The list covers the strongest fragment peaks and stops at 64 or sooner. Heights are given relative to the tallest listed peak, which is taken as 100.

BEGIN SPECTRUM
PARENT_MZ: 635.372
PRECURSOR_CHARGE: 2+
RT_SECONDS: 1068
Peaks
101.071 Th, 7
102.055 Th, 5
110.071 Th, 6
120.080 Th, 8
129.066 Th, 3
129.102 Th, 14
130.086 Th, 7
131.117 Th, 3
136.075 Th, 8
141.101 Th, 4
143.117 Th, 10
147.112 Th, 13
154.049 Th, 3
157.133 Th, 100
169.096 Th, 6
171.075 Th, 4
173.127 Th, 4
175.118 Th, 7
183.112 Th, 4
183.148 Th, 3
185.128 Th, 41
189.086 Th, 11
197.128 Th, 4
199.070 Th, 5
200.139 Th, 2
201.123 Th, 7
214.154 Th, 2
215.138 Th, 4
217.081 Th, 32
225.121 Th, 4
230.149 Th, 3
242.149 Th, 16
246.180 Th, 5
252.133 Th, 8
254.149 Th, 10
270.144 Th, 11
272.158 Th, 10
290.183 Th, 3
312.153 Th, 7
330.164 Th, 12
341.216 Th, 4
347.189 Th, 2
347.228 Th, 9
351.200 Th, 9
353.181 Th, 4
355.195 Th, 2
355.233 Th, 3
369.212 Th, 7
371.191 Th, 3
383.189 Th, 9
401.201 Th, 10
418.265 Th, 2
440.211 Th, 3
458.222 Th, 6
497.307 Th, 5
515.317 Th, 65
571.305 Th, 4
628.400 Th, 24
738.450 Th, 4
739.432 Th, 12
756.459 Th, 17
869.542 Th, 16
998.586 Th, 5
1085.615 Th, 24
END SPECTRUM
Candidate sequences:
1. AISELQLPATVK (0.99)
Chemical formula: C57H100N14O18; Calculated mass: 1268.7340 Da; Intensity explained: 85%; Bond coverage: 10 of 11; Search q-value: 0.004; Precursor neutral mass: 1268.729 Da; Order taken from the database: A1-I2
Ions assigned: 101.071 [immonium Q], 102.055 [immonium E], 129.102 [y1-H2O+], 130.086 [y1-NH3+], 141.101 [internal PA-CO], 147.112 [y1+], 157.133 [a2+], 169.096 [internal PA], 173.127 [internal IS-CO], 183.112 [internal IS-H2O], 185.128 [b2+], 189.086 [internal SE-CO], 199.070 [internal SE-H2O], 201.123 [internal IS], 214.154 [internal LQ-CO], 217.081 [internal SE], 242.149 [internal LQ], 246.180 [y2+], 252.133 [internal PAT-H2O], 254.149 [b3-H2O+], 270.144 [internal PAT], 272.158 [b3+], 312.153 [internal ISE-H2O], 330.164 [internal ISE], 347.228 [y3+], 353.181 [internal ELQ-H2O], 355.233 [internal LQL], 369.212 [internal PATV], 371.191 [internal ELQ], 383.189 [b4-H2O+], 401.201 [b4+], 418.265 [y4+], 458.222 [internal SELQ], 497.307 [y5-H2O+], 515.317 [y5+], 628.400 [y6+], 738.450 [y7-H2O+], 739.432 [y7-NH3+], 756.459 [y7+], 869.542 [y8+], 998.586 [y9+], 1085.615 [y10+]

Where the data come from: Digested with trypsin. Peptides were fragmented with HCD and the spectra were recorded on Q Exactive HF.